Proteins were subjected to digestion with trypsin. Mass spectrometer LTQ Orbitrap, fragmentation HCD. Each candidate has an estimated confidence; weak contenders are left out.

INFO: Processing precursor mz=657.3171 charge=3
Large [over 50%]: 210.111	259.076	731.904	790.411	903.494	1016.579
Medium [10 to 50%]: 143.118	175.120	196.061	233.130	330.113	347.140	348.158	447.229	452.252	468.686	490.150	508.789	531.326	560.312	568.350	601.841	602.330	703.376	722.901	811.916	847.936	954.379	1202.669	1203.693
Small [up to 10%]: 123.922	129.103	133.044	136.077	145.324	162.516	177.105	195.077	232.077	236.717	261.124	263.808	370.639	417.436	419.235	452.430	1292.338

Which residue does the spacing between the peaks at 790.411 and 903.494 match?
They sit 113.083 apart, and that matches leucine or isoleucine (L/I) (residue mass 113.084).

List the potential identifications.
1. EM[+15.9949]AC[+57.0215]PYSVLISGDIKDR 99%

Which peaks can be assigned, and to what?
790.411 -> y7; 731.904 -> y13 2+; 903.494 -> y8; 259.076 -> b2-H2O; 1016.579 -> y9; 330.113 -> b3-H2O; 703.376 -> y6; 233.130 -> internal-PY-CO; 811.916 -> y14 2+; 531.326 -> y4; 175.120 -> y1; 1202.669 -> y11; 452.252 -> y8 2+; 348.158 -> internal-PYS; 447.229 -> internal-PYSV; 601.841 -> y11 2+; 560.312 -> internal-PYSVL; 490.150 -> b4-H2O; 954.379 -> b8; 722.901 -> y13-H2O 2+; 508.789 -> y9 2+; 232.077 -> internal-AC[+57.0215]; 261.124 -> internal-PY; 136.077 -> immonium Y; 133.044 -> immonium C(cam)